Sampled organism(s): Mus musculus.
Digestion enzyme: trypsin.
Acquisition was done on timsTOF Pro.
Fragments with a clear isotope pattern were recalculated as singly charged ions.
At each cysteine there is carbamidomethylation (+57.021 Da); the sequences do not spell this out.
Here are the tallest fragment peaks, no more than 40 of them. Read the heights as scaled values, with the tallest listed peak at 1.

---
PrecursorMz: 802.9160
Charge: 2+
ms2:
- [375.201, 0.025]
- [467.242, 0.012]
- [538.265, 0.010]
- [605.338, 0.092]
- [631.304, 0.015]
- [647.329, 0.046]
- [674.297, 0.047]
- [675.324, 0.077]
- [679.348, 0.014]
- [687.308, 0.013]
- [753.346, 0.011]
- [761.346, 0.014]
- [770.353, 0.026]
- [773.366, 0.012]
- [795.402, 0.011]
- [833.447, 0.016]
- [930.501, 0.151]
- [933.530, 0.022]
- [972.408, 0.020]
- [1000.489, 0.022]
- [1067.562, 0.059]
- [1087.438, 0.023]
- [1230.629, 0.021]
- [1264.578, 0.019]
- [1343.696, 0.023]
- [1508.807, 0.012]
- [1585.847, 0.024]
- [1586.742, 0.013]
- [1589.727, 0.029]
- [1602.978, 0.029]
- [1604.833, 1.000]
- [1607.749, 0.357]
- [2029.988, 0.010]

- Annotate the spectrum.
    605.338 y5
  833.447 y7 +LD
  930.501 y8 +P
  1067.562 y9 +H
  1230.629 y10 +Y
  1343.696 y11 +I
  375.201 b3 +FNI
  538.265 b4 +Y
  675.324 b5 +H
  1000.489 b8 +PLD
  647.329 a5

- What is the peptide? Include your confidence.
  1. FNIYHPLDPVAYR	0.99

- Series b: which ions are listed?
  b3, b4, b5 and b8.

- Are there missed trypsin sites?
  Count: 0.

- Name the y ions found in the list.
  y5, y7, y8, y9, y10 and y11.

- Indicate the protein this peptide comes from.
  SEC23-interacting protein (Sec23ip, Q6NZC7), residues 816 to 828.